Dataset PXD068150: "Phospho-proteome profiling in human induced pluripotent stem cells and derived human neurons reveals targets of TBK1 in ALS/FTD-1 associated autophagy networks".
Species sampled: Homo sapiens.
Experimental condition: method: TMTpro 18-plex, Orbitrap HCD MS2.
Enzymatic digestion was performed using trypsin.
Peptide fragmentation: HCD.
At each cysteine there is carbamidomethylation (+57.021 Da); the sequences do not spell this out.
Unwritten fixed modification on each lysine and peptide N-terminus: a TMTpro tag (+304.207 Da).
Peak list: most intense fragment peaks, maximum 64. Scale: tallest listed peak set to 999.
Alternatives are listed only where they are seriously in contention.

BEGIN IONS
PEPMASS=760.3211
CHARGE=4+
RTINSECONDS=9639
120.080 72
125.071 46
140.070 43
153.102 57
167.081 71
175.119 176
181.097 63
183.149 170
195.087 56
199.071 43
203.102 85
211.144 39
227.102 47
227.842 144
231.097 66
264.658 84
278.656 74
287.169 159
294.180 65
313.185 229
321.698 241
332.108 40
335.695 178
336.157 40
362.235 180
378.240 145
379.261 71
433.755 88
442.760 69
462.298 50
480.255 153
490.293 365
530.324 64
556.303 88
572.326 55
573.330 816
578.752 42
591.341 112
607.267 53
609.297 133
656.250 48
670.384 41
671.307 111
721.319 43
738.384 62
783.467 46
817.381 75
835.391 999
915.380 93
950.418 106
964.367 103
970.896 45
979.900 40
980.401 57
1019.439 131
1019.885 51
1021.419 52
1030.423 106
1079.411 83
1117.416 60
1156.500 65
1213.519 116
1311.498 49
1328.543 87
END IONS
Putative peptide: GQT[+79.9663]PLTEGSEDLDGHS[+79.9663]DPEESFAR
Match confidence: 99%
Not ruled out: none
PTMs: phosphorylation on T3 and phosphorylation on S16; Molecular formula: C114[13C]7H187N31[15N]2O54P2; Intensity explained: 68%; Taxon: Homo sapiens; Neutral mass: 3037.255 Da
Assigned peaks:
  120.080 imm. F
  175.119 y1
  183.149 internal-PL-CO
  195.087 internal-GH
  203.102 internal-TE-CO
  211.144 internal-PL
  227.102 internal-PE
  231.097 internal-TE
  332.108 internal-SED
  362.235 b1
  462.298 a2
  480.255 y4
  490.293 b2
  573.330 b3-H3PO4
  578.752 y10-H3PO4^2
  607.267 y11-H3PO4^2
  609.297 y5
  656.250 y11^2
  670.384 b4-H3PO4
  671.307 b3
  721.319 y6-NH3
  783.467 b5-H3PO4
  817.381 y7-H2O
  835.391 y7
  915.380 y17-H3PO4^2
  950.418 y8
  964.367 y17^2
  979.900 y18-H3PO4^2
  980.401 y18-H3PO4^2 isotope
  1019.439 y9-H3PO4
  1019.885 y18-H2O^2
  1030.423 y19-H3PO4^2
  1079.411 y19^2
  1117.416 y9
  1156.500 y10-H3PO4
  1213.519 y11-H3PO4
  1311.498 y11
  1328.543 y12-H3PO4